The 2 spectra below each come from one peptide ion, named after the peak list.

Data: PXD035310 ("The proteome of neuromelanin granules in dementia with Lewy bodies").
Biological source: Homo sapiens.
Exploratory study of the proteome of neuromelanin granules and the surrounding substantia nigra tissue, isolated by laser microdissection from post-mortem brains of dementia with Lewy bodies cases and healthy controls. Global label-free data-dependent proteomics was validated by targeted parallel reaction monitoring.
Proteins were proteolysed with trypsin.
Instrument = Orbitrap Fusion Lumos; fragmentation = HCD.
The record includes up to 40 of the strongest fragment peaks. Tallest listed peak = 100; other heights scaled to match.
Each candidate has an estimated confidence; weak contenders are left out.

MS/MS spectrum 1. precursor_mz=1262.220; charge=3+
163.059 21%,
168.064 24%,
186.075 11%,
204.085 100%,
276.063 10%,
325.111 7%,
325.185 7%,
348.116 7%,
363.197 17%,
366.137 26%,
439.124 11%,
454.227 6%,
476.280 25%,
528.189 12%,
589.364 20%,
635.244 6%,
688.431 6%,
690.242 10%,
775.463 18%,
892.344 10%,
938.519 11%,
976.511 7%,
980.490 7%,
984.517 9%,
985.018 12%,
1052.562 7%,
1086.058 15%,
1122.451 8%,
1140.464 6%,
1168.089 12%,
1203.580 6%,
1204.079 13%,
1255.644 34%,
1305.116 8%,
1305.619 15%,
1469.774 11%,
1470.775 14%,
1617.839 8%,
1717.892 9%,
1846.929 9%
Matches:
  DC[Carbamidomethyl]YPVQETFTIN[Glycan:HexNAc2Hex6]YSVILSTR	90%
PTMs: carbamidomethylation on C2 and an N-glycan of composition HexNAc2Hex6 on N12
Formula: C159H250N28O75S
Cleavages seen: 12 of 19
Neutral mass: 3783.638 Da
Assigned peaks: 363.197 = y3+, 476.280 = y4+, 589.364 = y5+, 688.431 = y6+, 775.463 = y7+, 938.519 = y8+, 1052.562 = y9+, 984.517 = y17++, 276.063 = b2+, 439.124 = b3+, 635.244 = b5+, 892.344 = b7+, 1140.464 = b9+, 1122.451 = b9-H2O+, 168.064 = HexNAc-2H2O oxonium, 186.075 = HexNAc-H2O oxonium, 204.085 = HexNAc oxonium, 366.137 = HexHexNAc oxonium, 528.189 = Hex2HexNAc oxonium, 1203.580 = Y0++, 1305.116 = Y1++, 325.185 = int. PVQ, 454.227 = int. PVQE, 985.018 = y17++ isotope, 1204.079 = Y0++ isotope, 1305.619 = Y1++ isotope

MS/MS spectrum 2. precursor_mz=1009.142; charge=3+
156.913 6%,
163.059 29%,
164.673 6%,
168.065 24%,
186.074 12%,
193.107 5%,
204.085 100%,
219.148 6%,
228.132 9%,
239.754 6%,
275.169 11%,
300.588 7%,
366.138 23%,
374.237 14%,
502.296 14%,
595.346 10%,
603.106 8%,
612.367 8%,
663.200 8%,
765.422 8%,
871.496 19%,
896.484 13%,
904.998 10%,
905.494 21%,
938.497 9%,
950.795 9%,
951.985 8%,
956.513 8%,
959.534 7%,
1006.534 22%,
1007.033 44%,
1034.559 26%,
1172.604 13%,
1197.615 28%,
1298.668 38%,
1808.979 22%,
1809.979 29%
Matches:
  GLLN[Glycan:HexNAc2Hex5]LTYYQQIQVQK	90%
PTMs: an N-glycan of composition HexNAc2Hex5 on N4
Formula: C129H209N23O59
Cleavages seen: 7 of 14
Neutral mass: 3024.404 Da
Assigned peaks: 275.169 = y2+, 374.237 = y3+, 502.296 = y4+, 871.496 = y7+, 1034.559 = y8+, 1197.615 = y9+, 1298.668 = y10+, 612.367 = b6+, 938.497 = b8+, 595.346 = b6-NH3+, 168.065 = HexNAc-2H2O oxonium, 186.074 = HexNAc-H2O oxonium, 204.085 = HexNAc oxonium, 366.138 = HexHexNAc oxonium, 904.998 = Y0++, 1006.534 = Y1++, 1808.979 = Y0+, 228.132 = int. LN, 905.494 = Y0++ isotope, 1007.033 = Y1++ isotope, 1809.979 = Y0+ isotope